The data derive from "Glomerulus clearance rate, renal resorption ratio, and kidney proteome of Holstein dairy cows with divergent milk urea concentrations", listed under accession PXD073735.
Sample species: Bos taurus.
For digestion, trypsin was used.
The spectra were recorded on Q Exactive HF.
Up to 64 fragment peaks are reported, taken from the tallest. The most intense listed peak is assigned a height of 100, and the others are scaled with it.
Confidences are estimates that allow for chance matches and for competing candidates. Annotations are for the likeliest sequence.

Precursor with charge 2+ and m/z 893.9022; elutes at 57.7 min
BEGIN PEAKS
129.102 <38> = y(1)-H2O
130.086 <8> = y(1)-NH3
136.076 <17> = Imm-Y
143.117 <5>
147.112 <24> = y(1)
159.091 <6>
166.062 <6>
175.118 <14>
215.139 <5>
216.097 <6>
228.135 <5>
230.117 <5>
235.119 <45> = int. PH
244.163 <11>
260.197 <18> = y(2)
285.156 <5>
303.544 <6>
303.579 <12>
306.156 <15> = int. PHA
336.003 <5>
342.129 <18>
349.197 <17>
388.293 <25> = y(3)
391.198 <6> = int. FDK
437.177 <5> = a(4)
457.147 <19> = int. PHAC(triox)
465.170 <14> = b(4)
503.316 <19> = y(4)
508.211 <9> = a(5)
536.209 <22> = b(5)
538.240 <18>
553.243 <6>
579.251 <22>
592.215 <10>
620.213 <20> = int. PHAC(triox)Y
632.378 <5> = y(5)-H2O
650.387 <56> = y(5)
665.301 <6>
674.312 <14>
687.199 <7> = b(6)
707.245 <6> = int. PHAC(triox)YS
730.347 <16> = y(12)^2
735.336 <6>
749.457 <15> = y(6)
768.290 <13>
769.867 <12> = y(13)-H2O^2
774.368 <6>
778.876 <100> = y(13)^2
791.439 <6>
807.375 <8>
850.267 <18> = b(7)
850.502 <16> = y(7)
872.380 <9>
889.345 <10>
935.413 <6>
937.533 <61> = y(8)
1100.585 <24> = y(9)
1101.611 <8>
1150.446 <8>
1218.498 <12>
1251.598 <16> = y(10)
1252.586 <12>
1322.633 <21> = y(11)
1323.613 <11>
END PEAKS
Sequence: DDPHAC(triox)YSTVFDKLK
Reliability: 0.90
Not ruled out: n/a
Formula: C77H115N19O28S
Calculated mass: 1785.7880 Da
Error: +1.1 ppm
Intensity explained: 68%
Bond coverage: 13 of 14
Protein's organism: Bos taurus
Neutral mass: 1785.790 Da
Residues whose order the peaks leave open: none